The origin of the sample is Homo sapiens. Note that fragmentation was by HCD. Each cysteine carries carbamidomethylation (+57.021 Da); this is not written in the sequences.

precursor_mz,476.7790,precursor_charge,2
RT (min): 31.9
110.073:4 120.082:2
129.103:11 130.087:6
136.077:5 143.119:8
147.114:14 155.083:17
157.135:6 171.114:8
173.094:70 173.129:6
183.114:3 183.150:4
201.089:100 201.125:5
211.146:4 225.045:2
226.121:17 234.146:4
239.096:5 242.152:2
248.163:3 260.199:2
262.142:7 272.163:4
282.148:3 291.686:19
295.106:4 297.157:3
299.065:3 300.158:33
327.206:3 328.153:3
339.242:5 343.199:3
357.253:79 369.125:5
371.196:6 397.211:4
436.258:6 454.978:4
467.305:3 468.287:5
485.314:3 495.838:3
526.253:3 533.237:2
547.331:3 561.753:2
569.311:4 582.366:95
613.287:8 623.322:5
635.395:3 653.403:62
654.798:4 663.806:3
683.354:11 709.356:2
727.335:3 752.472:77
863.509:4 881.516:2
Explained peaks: y_1 = 147.114, y_2 = 260.199, y_3 = 357.253, y_4 = 485.314, y_5 = 582.366, y_5 2+ = 291.686, y_6 = 653.403, y_6 2+ = 327.206, y_7 = 752.472, y_8 = 881.516, b_2 = 201.089, b_3 = 300.158, b_4 = 371.196, y_1-H2O = 129.103, y_1-NH3 = 130.087, y_3-H2O = 339.242, y_4-H2O = 467.305, y_4-NH3 = 468.287, y_8-H2O = 863.509, b_3-H2O = 282.148, a_2 = 173.094, a_3 = 272.163, a_4 = 343.199, internal-VA-CO = 143.119, internal-VA = 171.114, internal-PL-CO = 183.150, internal-PL = 211.146, internal-PQ = 226.121, internal-APQ = 297.157, internal-EVAP = 397.211, internal-PQPL = 436.258
Top candidate: AEVAPQPLK [confident, 99%]
PTMs: none
Molecular formula: C43H73N11O13
Theoretical neutral mass: 951.5389 Da
Backbone bonds with an ion: 8 of 8
From protein: Zinc finger and SCAN domain-containing protein 20 (ZSCAN20, P17040)
Residues: 191-199
Observed mass: 951.543 Da